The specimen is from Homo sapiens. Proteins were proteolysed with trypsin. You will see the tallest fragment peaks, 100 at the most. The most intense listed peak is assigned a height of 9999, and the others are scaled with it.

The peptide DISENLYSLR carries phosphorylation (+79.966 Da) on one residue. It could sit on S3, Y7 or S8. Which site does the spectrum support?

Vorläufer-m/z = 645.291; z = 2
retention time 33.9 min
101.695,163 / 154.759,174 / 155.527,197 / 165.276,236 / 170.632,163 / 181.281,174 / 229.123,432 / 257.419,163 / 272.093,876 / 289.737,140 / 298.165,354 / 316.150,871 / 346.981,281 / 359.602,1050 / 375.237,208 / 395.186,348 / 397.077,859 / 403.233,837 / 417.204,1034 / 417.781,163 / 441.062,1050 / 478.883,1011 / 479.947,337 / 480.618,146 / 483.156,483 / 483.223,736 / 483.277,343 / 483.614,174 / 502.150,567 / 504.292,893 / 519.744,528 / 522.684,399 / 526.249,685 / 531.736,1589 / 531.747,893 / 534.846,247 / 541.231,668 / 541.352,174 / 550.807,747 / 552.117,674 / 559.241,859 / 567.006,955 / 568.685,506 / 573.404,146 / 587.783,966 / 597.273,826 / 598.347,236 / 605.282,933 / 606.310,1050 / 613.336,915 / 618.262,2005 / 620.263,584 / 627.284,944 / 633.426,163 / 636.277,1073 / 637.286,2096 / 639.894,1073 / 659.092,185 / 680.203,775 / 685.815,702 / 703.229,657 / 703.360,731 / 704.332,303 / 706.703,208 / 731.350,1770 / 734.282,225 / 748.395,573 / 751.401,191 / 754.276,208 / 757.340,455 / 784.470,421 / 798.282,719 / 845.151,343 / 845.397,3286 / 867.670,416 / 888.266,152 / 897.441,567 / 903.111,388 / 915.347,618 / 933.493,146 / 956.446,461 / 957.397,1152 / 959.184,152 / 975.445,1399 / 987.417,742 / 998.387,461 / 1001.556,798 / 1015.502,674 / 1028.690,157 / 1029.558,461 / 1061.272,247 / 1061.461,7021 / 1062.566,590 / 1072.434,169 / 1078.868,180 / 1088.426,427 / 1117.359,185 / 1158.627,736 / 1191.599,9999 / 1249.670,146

The modification is located at Y7, i.e. DISENLY[Phospho]SLR. The ions y3 at 375.237 and b7 at 915.347 fit Y7 and not S8. Fits Y7, not S3: y4 at 618.262, y5 at 731.350 and y6 at 845.397.

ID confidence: 99%
What each peak is: b2 = 229.123; b3 = 316.150; y3 = 375.237; b5-H2O = 541.231; b5 = 559.241; y9++ = 587.783; y4 = 618.262; p-H2O++ = 636.277; y5 = 731.350; y6 = 845.397; b7 = 915.347; y7-NH3 = 957.397; y8 = 1061.461